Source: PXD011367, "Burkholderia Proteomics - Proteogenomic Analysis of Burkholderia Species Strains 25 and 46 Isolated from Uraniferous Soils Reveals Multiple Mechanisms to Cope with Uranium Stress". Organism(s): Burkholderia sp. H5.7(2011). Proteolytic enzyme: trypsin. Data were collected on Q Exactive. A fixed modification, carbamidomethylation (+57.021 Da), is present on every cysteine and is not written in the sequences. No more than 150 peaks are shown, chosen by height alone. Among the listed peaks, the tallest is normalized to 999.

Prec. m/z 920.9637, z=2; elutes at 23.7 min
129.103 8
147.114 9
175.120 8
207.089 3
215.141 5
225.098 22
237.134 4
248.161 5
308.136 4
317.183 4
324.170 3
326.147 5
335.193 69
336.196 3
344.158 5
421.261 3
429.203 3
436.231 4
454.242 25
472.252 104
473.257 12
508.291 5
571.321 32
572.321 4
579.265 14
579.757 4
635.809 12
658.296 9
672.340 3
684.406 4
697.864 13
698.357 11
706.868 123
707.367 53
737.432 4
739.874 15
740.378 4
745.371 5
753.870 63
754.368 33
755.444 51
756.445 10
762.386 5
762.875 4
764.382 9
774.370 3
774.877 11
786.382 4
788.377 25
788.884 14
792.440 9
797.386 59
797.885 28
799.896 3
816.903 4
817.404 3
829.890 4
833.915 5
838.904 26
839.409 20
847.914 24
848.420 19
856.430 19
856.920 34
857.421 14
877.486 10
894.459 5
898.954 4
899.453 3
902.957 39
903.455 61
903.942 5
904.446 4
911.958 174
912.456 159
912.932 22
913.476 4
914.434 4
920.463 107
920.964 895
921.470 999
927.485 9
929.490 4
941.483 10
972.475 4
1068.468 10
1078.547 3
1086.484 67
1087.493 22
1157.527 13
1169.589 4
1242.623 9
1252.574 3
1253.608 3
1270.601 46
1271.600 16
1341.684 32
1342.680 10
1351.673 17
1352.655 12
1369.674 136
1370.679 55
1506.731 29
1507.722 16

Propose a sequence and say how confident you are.
ELADSRNQGDALVHSTK
Certainty: firm

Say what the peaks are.
m/z 129.103: y1-H2O
m/z 147.114: y1
m/z 207.089: int HS-H2O
m/z 215.141: a2
m/z 225.098: int HS
m/z 237.134: int VH
m/z 248.161: y2
m/z 308.136: int HST-H2O
m/z 317.183: y3-H2O
m/z 324.170: int VHS
m/z 326.147: int HST
m/z 335.193: y3
m/z 336.196: y3 isotope
m/z 429.203: b4
m/z 454.242: y4-H2O
m/z 472.252: y4
m/z 473.257: y4 isotope
m/z 571.321: y5
m/z 572.321: y5 isotope
m/z 579.265: b11^2
m/z 635.809: b12^2
m/z 672.340: b6
m/z 684.406: y6
m/z 697.864: y13-H2O^2
m/z 698.357: y13-NH3^2
m/z 706.868: y13^2
m/z 707.367: y13^2 isotope
m/z 737.432: y7-H2O
m/z 753.870: b14^2
m/z 754.368: b14^2 isotope
m/z 755.444: y7
m/z 756.445: y7 isotope
m/z 764.382: y14^2
m/z 786.382: b7
m/z 788.377: b15-H2O^2
m/z 788.884: b15-H2O^2 isotope
m/z 797.386: b15^2
m/z 797.885: b15^2 isotope
m/z 799.896: y15^2
m/z 838.904: b16-H2O^2
m/z 839.409: b16-H2O^2 isotope
m/z 847.914: b16^2
m/z 848.420: b16^2 isotope
m/z 911.958: prec-H2O^2
m/z 912.456: prec-H2O^2 isotope
m/z 914.434: b8
m/z 920.964: prec^2
m/z 921.470: prec^2 isotope
m/z 927.485: y9
m/z 1068.468: b10-H2O
m/z 1086.484: b10
m/z 1087.493: b10 isotope
m/z 1157.527: b11
m/z 1169.589: y11
m/z 1270.601: b12
m/z 1271.600: b12 isotope
m/z 1341.684: a13
m/z 1342.680: a13 isotope
m/z 1351.673: b13-H2O
m/z 1352.655: b13-NH3
m/z 1369.674: b13
m/z 1370.679: b13 isotope
m/z 1506.731: b14
m/z 1507.722: b14 isotope